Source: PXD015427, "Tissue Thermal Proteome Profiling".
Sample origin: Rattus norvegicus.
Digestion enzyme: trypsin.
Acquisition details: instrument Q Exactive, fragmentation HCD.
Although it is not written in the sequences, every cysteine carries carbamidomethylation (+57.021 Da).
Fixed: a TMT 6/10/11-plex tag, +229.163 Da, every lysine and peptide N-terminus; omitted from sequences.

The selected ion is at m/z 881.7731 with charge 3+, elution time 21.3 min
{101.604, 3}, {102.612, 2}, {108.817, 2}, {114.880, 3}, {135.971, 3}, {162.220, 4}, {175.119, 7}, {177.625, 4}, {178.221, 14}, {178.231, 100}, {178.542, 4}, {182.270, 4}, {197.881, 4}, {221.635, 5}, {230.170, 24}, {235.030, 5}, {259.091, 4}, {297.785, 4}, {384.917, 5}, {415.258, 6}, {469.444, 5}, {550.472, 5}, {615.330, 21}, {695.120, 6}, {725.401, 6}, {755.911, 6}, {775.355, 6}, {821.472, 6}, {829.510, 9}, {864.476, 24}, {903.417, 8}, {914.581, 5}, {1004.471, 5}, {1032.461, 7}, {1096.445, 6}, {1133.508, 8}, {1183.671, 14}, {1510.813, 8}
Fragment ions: 175.119 -> y1 +R | 829.510 -> y5 | 415.258 -> y5 2+ | 1183.671 -> y9 | 1510.813 -> y12 +PTE | 755.911 -> y12 2+ | 615.330 -> b4 | 775.355 -> b5 +C | 903.417 -> b6 +Q | 1032.461 -> b7 +E | 1133.508 -> b8 +T | 1004.471 -> a7 | 230.170 -> cleaved tag
Peptide candidates:
  QEGACQETPTEGPAEPEAKR: highly likely
Modifications: only the fixed ones; Formula: C104[13C]8H181N29[15N]2O40S; Monoisotopic mass: 2642.3012 Da; Share of listed intensity explained: 35%; Backbone bonds with an ion: 8 of 19; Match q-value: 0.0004; Source protein: tRNA-dihydrouridine(47) synthase [NAD(P)(+)]-like (Dus3l, Q3KRC5); Position in protein: 49-68; Measured neutral mass: 2642.297 Da; Stretches of unproven order: Q1-A4, P9-E11, G12-E15, P16-K19